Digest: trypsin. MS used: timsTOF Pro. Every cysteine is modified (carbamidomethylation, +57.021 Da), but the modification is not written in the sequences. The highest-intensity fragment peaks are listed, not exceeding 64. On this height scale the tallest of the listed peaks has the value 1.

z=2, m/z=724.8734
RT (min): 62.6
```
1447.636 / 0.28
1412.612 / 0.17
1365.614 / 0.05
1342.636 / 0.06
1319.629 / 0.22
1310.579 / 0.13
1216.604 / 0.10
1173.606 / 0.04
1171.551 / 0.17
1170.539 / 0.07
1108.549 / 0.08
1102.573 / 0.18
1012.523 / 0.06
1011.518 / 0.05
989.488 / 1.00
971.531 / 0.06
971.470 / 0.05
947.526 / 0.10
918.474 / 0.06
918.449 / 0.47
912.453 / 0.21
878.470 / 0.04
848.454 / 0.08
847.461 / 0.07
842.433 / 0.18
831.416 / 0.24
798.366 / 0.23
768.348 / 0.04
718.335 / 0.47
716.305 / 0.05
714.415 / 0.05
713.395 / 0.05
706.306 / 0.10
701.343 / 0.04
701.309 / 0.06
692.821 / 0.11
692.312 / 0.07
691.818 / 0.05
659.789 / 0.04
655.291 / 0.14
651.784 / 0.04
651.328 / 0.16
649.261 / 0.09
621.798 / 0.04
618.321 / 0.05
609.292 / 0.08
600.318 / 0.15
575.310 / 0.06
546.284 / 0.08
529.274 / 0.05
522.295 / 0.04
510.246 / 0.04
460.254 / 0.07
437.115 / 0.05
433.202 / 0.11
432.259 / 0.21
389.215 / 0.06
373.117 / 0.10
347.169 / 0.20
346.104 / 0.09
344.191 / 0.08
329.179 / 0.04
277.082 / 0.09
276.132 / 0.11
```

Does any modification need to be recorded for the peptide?
Negative.

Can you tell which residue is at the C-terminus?
K, that is, lysine.

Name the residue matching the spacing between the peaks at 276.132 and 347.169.
The interval measures 71.037 and matches alanine (A), residue mass 71.037.

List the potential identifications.
- FGAAIASIGDIDGNK | 0.99

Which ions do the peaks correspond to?
y4 (433.202), y5 (546.284), y7 (718.335), y8 (831.416), y9 (918.449), y10 (989.488), y11 (1102.573), y12 (1173.606), y14²⁺ (651.328), b3 (276.132), b4 (347.169), b5 (460.254), b7 (618.321), y7-NH3 (701.309), y10-H2O (971.470), b8-H2O (713.395), a5 (432.259), int ASIG (329.179)

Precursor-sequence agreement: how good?
The expected m/z is 724.8726, making the error +1.1 ppm.

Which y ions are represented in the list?
y4, y5, y7, y8, y9, y10, y11, y12 and y14.

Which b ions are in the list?
b3, b4, b5 and b7.